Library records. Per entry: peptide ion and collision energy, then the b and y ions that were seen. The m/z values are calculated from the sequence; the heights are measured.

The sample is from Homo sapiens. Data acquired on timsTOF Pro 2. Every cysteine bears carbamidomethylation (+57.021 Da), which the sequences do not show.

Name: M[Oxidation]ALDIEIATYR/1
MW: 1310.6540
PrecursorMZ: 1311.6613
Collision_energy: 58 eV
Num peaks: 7
510.2671 21 y4+
560.2748 100 b5+
623.3511 40 y5+
689.3174 69 b6+
802.4015 40 b7+
865.4778 81 y7+
873.4387 38 b8+

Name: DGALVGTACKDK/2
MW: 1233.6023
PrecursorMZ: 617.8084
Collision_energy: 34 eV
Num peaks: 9
244.0928 46 b3+
357.1768 84 b4+
390.2347 100 y3+
550.2654 18 y4+
614.3144 18 b7+
621.3025 18 y5+
722.3502 93 y6+
779.3716 100 y7+
878.4400 86 y8+

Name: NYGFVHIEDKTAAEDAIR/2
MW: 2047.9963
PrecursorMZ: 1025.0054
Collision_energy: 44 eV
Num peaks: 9
335.1350 27 b3+
603.3097 42 y5+
718.3307 100 b6+
831.4148 22 b7+
846.4316 76 y8+
974.5266 18 y9+
1075.4844 40 b9+
1203.5793 36 b10+
1331.6802 38 y12+

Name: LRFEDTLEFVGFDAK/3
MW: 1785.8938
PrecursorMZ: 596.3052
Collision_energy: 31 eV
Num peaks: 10
537.2667 100 y5+
546.3035 76 b4+
661.3304 34 b5+
762.3781 17 b6+
783.4036 12 y7+
875.4622 26 b7+
912.4462 40 y8+
1004.5048 23 b8+
1151.5731 11 b9+
1241.6049 26 y11+

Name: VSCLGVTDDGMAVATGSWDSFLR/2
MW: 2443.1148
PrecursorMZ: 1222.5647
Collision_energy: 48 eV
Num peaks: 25
347.1384 12 b3+
435.2714 85 y3+
517.2439 24 b5+
522.3035 12 y4+
616.3123 27 b6+
637.3304 32 y5+
717.3600 57 b7+
823.4097 18 y6+
832.3869 50 b8+
910.4418 25 y7+
947.4139 43 b9+
967.4632 60 y8+
1068.5109 100 y9+
1135.4758 36 b11+
1139.5480 33 y10+
1206.5129 12 b12+
1238.6165 12 y11+
1305.5813 29 b13+
1309.6536 26 y12+
1376.6184 42 b14+
1440.6940 62 y13+
1477.6661 85 b15+
1497.7155 30 y14+
1534.6876 48 b16+
1612.7424 25 y15+

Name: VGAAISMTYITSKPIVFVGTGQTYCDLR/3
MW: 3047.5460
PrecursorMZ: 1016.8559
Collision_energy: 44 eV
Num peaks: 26
299.1714 53 b4+
412.2554 57 b5+
499.2875 32 b6+
557.2533 62 y9++
563.2606 83 y4+
585.7640 100 y10++
635.2982 27 y11++
708.8325 62 y12++
710.8788 36 b14++
726.3239 43 y5+
827.3716 91 y6+
894.4390 35 b9+
955.4302 16 y7+
1007.5230 13 b10+
1012.4517 74 y8+
1019.0581 31 b20++
1113.4994 13 y9+
1159.5961 38 y20++
1170.5208 48 y10+
1210.1200 66 y21++
1269.5892 55 y11+
1275.6401 13 y22++
1319.1562 14 y23++
1375.6982 14 y24++
1628.8101 35 y14+
1632.9030 30 b16+

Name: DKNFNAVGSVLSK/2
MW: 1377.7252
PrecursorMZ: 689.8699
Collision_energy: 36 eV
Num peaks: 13
244.1292 100 b2+
347.2289 59 y3+
358.1721 38 b3+
505.2405 14 b4+
533.3293 34 y5+
590.3508 67 y6+
689.4192 43 y7+
760.4564 54 y8+
789.3890 15 b7+
846.4105 65 b8+
874.4993 13 y9+
1021.5677 41 y10+
1135.6106 30 y11+